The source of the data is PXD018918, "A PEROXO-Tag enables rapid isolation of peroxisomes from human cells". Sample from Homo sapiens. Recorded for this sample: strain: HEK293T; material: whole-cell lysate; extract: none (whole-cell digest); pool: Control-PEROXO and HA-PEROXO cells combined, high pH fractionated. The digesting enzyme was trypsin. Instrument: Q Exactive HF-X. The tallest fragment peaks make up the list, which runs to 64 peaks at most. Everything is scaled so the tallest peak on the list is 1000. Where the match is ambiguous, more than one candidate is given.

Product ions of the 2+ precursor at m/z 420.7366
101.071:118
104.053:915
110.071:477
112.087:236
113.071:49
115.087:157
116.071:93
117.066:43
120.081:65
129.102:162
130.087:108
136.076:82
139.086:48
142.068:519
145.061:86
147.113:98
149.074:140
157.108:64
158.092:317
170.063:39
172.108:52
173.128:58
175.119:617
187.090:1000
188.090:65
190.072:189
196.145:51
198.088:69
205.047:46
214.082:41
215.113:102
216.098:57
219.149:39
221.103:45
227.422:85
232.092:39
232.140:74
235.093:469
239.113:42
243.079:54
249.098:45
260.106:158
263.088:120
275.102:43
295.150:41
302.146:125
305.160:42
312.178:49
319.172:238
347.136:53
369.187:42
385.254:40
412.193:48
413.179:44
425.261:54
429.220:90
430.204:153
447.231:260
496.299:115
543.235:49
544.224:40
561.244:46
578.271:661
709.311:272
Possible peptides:
  SGSLAIHR [0.99]
Monoisotopic mass: 839.4613 Da; Explained intensity: 22%; Taxon: Homo sapiens
Fragment annotation: imm(H) 110.071, imm(R-NH3) 112.087, a2 117.066, b2 145.061, y1-H2O 157.108, y1-NH3 158.092, y1 175.119, b3-H2O 214.082, b3 232.092, y2-NH3 295.150, y2 312.178, y3 425.261, y4 496.299